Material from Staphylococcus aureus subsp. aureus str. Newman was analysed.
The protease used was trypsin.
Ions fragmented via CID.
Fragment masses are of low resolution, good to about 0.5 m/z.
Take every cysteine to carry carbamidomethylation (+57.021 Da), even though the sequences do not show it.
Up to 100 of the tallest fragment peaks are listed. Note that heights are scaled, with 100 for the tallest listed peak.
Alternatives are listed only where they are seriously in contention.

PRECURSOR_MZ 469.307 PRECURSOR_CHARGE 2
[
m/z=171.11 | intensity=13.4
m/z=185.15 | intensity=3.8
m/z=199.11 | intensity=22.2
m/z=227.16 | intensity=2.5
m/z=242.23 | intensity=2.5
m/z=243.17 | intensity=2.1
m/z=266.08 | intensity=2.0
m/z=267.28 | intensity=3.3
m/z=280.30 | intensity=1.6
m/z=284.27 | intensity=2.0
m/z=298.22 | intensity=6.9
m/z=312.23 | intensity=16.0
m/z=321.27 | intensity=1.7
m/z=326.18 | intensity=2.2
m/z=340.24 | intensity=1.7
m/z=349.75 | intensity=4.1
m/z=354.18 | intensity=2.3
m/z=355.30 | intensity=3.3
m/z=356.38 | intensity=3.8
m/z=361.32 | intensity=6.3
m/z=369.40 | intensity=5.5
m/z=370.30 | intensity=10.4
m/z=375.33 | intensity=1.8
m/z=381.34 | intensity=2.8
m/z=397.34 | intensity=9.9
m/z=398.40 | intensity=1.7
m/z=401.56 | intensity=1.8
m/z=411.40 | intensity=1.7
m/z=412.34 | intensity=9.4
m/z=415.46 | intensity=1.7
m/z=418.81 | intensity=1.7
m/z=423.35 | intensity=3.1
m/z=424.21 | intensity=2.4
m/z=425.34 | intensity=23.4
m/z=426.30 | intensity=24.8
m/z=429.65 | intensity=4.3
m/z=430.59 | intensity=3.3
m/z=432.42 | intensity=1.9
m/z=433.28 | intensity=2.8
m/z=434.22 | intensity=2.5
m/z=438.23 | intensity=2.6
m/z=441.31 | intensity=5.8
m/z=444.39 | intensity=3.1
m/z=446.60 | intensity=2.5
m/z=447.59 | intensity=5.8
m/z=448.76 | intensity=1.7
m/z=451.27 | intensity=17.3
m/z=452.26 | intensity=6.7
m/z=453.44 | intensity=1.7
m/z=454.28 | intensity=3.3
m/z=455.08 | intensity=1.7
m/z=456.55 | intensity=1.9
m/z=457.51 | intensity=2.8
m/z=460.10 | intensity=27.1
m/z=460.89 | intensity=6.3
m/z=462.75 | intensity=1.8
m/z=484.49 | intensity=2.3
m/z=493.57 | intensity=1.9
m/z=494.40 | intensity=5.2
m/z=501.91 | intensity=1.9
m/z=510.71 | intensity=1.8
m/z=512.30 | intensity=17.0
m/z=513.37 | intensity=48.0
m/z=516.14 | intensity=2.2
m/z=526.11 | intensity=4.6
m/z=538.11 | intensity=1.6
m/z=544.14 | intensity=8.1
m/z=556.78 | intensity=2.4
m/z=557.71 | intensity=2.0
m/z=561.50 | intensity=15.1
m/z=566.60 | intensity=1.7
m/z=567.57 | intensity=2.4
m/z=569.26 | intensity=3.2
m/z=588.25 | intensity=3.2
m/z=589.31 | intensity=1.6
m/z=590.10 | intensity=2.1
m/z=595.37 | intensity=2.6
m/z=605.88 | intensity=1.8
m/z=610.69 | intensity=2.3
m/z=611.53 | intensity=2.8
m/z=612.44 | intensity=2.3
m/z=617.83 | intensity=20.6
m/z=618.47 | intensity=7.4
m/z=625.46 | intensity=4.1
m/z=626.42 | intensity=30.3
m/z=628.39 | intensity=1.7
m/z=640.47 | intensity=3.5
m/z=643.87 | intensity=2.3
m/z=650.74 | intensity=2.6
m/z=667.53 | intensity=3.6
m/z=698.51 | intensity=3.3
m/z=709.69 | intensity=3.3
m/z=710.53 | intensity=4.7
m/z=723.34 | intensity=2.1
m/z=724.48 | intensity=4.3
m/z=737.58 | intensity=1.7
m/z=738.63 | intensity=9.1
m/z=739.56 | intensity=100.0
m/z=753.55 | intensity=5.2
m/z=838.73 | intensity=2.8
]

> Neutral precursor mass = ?
936.599 Da; that is (m/z − 1.00728) times 2.

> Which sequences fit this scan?
VVLLSGALR(+10.01), firm, 99%

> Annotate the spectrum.
m/z 171.11: a2
m/z 185.15: y1
m/z 199.11: b2
m/z 298.22: y2
m/z 312.23: b3
m/z 369.40: y3
m/z 370.30: y7++
m/z 397.34: a4
m/z 425.34: b4
m/z 426.30: y4
m/z 460.10: precursor-H2O++
m/z 494.40: b5-H2O
m/z 512.30: b5
m/z 513.37: y5
m/z 626.42: y6
m/z 640.47: b7
m/z 739.56: y7
m/z 753.55: b8

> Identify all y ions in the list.
y1, y2, y3, y4, y5, y6 and y7.

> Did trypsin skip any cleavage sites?
Zero.

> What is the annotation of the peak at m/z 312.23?
The ion observed at m/z 312.23 is b3. It represents the first 3 residues (VVL), charge 1+.

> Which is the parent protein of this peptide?
Carboxylic ester hydrolase (NWMN_2350, A0A0H3KAD5), residues 211 to 219.